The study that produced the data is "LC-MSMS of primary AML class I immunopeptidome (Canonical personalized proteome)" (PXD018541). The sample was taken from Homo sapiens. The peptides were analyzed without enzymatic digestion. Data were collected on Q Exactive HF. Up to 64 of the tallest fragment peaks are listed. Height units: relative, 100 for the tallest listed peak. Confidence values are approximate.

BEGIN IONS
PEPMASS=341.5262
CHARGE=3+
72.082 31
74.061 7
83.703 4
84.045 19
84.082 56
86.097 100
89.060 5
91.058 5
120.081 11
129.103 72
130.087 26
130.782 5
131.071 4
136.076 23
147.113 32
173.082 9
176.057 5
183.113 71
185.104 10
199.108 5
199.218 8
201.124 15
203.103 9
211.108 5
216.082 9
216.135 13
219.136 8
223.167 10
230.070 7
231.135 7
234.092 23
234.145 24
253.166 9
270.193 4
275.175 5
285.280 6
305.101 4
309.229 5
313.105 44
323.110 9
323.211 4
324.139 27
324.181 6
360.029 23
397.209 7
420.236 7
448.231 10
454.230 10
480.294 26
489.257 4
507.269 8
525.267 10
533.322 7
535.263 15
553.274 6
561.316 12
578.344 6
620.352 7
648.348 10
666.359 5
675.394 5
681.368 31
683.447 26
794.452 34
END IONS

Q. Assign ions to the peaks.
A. 147.11 -> y1 +K, 74.06 -> y1(2+), 234.15 -> y2 +S, 397.21 -> y3 +Y, 199.11 -> y3(2+), 454.23 -> y4 +G, 525.27 -> y5 +A, 681.37 -> y6 +R, 794.45 -> y7 +L, 129.10 -> y1-18, 130.09 -> y1-17, 216.14 -> y2-18, 211.11 -> b2-18, 480.29 -> b4-18, 201.12 -> a2, 448.23 -> int RAGY, 72.08 -> Imm-V, 84.05 -> Imm-E-18, 84.08 -> Imm-K-17, 86.10 -> Imm-L/I, 136.08 -> Imm-Y

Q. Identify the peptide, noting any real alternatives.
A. EVLRAGYSK
Conf.: 0.99